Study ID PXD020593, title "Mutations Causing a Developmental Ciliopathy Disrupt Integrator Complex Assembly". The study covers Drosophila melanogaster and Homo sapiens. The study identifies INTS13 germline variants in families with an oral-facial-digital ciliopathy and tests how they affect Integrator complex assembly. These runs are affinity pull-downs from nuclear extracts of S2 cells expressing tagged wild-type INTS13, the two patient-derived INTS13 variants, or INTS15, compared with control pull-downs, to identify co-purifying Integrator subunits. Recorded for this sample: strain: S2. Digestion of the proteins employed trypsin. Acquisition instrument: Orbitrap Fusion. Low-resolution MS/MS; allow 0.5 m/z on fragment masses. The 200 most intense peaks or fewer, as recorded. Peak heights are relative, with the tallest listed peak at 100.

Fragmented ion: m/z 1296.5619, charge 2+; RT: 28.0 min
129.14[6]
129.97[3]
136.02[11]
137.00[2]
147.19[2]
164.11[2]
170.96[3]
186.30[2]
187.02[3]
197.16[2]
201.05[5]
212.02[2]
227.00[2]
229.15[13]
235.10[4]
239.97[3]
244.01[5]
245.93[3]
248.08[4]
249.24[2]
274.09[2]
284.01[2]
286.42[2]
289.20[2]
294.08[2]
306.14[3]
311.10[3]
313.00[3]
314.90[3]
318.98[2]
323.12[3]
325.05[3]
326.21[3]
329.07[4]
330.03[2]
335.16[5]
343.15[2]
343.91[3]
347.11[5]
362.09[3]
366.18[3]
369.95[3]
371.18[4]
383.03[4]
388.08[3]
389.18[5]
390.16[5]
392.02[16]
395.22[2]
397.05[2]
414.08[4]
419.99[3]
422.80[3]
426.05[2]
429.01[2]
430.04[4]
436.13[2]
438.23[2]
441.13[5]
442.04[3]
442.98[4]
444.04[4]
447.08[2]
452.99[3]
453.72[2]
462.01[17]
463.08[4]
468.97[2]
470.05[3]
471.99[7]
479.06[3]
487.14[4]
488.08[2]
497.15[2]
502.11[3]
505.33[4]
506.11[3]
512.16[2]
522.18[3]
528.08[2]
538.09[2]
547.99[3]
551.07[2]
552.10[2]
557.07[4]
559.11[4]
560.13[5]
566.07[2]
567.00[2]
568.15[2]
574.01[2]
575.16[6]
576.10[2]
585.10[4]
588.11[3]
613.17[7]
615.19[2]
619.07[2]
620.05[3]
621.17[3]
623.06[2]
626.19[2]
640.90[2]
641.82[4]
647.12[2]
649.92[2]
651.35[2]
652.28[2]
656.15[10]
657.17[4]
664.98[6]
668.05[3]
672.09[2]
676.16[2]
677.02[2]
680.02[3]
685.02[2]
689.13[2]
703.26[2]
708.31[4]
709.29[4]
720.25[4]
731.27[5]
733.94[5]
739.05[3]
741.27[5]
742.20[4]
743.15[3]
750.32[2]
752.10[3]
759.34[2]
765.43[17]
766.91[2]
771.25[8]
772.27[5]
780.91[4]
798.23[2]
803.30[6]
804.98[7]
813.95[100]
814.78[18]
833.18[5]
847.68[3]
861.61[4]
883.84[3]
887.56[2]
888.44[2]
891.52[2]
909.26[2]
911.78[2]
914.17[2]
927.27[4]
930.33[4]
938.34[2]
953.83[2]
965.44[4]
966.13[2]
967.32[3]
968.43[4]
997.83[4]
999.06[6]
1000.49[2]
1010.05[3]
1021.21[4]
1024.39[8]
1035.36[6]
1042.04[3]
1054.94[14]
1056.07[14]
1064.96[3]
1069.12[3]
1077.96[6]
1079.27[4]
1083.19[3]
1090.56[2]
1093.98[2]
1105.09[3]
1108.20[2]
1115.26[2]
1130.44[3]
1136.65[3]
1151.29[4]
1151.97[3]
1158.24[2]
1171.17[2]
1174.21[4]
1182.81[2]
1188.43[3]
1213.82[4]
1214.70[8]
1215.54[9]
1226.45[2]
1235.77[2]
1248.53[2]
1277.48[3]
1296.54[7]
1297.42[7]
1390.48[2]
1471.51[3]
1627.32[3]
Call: DLYIC[Carbamidomethyl]SVDPPGC[Carbamidomethyl]TDIDDALHC[Carbamidomethyl]R
Conf.: 0.99
Mods: carbamidomethylation on C5, carbamidomethylation on C12 and carbamidomethylation on C21
Formula: C107H166N30O39S3
Intensity explained: 27%
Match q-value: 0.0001
Source protein: Exosome complex exonuclease RRP44 (Dis3, Q9BI20)
Residues: 479-500
Taxon: Drosophila melanogaster
Precursor neutral mass: 2591.109 Da
Order taken from the database: D1-L2, I4-S6, V7-D8, P10-C12, T13-D16, H20-R22
Fragment ions: 813.95 is y14++ | 765.43 is y13++ | 392.02 is b3 | 229.15 is b2 | 136.02 is imm(Y) | 656.15 is y5 | 1215.54 is y10 | 771.25 is y6 | 471.99 is y3 | 201.05 is a2 | 833.18 is b7-H2O | 772.27 is y6 13C | 487.14 is b4-H2O | 657.17 is y5 13C | 585.10 is y4 | 752.10 is b6 | 647.12 is b5-H2O | 488.08 is b4-H2O 13C